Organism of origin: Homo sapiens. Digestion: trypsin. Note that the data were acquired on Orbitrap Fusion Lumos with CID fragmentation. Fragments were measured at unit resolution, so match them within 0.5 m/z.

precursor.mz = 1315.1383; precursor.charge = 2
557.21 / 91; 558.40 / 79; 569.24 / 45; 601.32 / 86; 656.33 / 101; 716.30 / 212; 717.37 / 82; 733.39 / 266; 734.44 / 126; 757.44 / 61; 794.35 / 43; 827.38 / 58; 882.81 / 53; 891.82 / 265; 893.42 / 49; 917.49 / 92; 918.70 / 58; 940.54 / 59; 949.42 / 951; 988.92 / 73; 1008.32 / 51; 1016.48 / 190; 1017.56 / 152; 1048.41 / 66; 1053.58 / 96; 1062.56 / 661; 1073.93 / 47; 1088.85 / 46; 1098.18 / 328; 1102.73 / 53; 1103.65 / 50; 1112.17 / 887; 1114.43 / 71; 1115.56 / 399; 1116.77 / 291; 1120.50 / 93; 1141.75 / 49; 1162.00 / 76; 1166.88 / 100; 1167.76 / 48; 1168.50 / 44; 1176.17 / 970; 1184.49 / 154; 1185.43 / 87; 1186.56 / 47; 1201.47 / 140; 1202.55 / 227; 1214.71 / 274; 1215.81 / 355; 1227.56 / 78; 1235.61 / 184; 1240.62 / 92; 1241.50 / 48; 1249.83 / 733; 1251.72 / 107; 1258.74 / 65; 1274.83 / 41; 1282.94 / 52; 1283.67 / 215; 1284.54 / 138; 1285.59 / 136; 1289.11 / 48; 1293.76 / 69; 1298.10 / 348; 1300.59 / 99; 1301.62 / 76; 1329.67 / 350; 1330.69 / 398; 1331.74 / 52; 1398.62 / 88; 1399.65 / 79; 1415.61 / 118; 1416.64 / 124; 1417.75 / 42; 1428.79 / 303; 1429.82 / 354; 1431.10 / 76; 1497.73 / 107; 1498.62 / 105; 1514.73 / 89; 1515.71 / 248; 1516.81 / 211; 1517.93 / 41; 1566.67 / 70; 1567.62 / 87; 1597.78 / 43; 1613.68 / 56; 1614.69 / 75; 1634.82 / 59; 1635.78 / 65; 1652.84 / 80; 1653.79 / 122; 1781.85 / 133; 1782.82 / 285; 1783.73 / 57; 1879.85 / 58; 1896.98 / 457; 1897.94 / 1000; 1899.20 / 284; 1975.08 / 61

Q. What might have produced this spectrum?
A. [TMT6plex]-TPEVTC[Carbamidomethyl]VVVDVSHEDPEVQFN
Conf.: high, 99%

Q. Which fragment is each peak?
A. 733.39 [y6], 1114.43 [y9], 1201.47 [y10], 601.32 [y10^2], 1300.59 [y11], 1415.61 [y12], 1514.73 [y13], 1613.68 [y14], 557.21 [b3], 656.33 [b4], 757.44 [b5], 917.49 [b6], 1016.48 [b7], 1115.56 [b8], 1214.71 [b9], 1329.67 [b10], 1428.79 [b11], 1515.71 [b12], 1652.84 [b13], 1781.85 [b14], 1896.98 [b15], 716.30 [y6-17], 1184.49 [y10-17], 1283.67 [y11-17], 1398.62 [y12-17], 1634.82 [b13-18], 1497.73 [b12-18 or y13-17], 717.37 [y6-17 13C], 734.44 [y6 13C], 1017.56 [b7 13C], 1185.43 [y10-17 13C], 1284.54 [y11-17 13C], 1301.62 [y11 13C], 1399.65 [y12-17 13C], 1416.64 [y12 13C], 1516.81 [b12 13C]

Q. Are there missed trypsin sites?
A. It has none.

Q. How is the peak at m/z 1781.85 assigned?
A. The peak at m/z 1781.85 is assigned to b14, which represents the first 14 residues (TPEVTCVVVDVSHE), charge 1+.

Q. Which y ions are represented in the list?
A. y6, y9, y10, y11, y12, y13 and y14.

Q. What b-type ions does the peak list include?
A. b3, b4, b5, b6, b7, b8, b9, b10, b11, b12, b13, b14 and b15.